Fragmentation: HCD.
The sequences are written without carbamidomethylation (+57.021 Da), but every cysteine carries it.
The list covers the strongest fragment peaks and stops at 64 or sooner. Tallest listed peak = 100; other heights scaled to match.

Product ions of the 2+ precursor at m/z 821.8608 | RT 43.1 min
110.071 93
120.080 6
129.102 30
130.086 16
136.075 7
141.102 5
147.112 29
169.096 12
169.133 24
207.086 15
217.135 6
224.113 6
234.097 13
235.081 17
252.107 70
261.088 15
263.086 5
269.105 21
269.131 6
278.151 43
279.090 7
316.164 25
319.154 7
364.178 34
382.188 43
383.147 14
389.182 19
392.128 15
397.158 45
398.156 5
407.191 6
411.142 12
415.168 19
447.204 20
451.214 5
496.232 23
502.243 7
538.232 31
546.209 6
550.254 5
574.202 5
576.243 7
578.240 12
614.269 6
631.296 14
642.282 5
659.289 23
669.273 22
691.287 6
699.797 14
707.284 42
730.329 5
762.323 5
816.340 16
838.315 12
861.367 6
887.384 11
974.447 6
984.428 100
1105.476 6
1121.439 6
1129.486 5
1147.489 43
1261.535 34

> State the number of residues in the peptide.
13 residues in total.

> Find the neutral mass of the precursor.
1641.707 Da, the result of (m/z minus 1.00728) times 2.

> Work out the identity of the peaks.
110.071 imm(H) | 120.080 imm(F) | 129.102 y1-H2O | 130.086 y1-NH3 | 136.075 imm(Y) | 141.102 int PA-CO | 147.112 y1 | 169.096 int PA | 217.135 a2 | 224.113 int HN-CO | 252.107 int HN | 261.088 int ME | 263.086 int MM | 269.105 int MH | 278.151 y2 | 316.164 int PAF | 364.178 b3-H2O | 382.188 b3 | 383.147 int MHN | 389.182 y3-H2O | 392.128 int MME | 407.191 y3 | 415.168 int HNY | 447.204 int PAFM | 496.232 b4 | 538.232 y4 | 546.209 int MHNY | 578.240 int PAFMM | 631.296 a5 | 659.289 b5 | 669.273 y5 | 691.287 y11-NH3^2+ | 699.797 y11^2+ | 707.284 int PAFMME | 816.340 y6 | 887.384 y7 | 974.447 b8 | 984.428 y8 | 1105.476 b9 | 1129.486 y9-H2O | 1147.489 y9 | 1261.535 y10

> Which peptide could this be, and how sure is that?
LMHNYPAFMMEMK
Probability: 99%
Close rivals: nothing close